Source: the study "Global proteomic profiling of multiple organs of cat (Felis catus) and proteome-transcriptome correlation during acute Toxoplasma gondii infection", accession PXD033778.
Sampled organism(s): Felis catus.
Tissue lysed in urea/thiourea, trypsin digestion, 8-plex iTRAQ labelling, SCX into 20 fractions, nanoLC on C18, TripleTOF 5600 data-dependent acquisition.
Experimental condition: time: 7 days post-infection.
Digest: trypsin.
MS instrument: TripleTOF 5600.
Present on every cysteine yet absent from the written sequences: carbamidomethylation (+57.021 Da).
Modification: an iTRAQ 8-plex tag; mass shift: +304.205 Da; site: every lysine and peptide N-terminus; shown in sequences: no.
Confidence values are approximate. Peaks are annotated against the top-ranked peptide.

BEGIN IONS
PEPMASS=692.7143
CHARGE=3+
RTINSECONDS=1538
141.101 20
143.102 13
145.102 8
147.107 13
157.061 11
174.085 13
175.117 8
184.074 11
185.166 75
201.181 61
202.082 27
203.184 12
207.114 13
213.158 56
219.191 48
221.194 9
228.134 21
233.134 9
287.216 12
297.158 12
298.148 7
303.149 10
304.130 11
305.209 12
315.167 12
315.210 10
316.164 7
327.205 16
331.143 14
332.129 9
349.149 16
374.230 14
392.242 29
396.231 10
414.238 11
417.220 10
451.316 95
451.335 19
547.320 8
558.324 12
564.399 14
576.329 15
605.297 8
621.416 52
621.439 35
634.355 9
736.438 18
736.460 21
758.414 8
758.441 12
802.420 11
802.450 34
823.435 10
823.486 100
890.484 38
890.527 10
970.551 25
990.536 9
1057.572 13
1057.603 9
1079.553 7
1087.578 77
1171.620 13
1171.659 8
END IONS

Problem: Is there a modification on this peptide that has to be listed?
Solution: No, none.

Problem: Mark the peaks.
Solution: 175.12 y1, 547.32 y5, 634.36 y6, 802.45 y8, 990.54 y10, 1087.58 y11, 392.24 b1, 576.33 b3, 890.48 b6, 316.16 y3-NH3, 558.32 b3-H2O, 758.44 b5-H2O

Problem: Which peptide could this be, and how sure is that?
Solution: SPSLSNVPSTPASTISAR
Posterior probability: 99%
Alternative assignments: none found

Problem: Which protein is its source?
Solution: FHA domain-containing protein (CEP170B, A0ABI7XLB6), residues 1527 to 1544.

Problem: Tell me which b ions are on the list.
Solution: b1, b3 and b6.

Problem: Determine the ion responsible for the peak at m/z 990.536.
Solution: m/z 990.536 = y10; the last 10 residues (STPASTISAR), charge 1+.

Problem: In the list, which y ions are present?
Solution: y1, y5, y6, y8, y10 and y11.